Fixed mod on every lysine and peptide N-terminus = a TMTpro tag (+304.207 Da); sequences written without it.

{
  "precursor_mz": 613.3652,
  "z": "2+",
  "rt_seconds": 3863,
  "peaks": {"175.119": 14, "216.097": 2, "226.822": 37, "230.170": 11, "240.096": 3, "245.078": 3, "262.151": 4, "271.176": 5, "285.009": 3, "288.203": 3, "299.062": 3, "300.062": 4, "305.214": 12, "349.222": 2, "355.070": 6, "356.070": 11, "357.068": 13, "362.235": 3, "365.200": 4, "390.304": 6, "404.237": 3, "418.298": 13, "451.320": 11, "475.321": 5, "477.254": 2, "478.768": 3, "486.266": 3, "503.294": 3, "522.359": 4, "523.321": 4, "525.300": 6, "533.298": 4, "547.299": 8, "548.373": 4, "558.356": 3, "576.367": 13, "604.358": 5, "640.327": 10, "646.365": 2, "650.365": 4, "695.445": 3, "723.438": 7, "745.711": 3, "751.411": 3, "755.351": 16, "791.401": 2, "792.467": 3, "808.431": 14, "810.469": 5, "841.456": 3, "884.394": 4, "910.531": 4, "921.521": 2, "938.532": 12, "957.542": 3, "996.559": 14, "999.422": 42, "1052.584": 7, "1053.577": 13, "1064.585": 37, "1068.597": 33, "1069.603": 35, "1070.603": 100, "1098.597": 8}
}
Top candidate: LGTFSQIR, confident
Modifications: only the fixed ones
Molecular formula: C49[13C]7H93N13[15N]2O15
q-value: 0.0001
Precursor neutral mass: 1224.716 Da
Identified fragments: 175.119 [y1], 271.176 [y2-NH3], 288.203 [y2], 305.214 [tag ion], 390.304 [a1], 418.298 [b1], 475.321 [b2], 486.266 [y4-NH3], 503.294 [y4], 548.373 [a3], 558.356 [b3-H2O], 576.367 [b3], 604.358 [prec-H2O^2], 650.365 [y5], 695.445 [a4], 723.438 [b4], 751.411 [y6], 791.401 [y7-NH3], 808.431 [y7], 810.469 [b5], 910.531 [a6], 938.532 [b6]

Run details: Digestion enzyme: trypsin. Spectrometer: Orbitrap Fusion Lumos.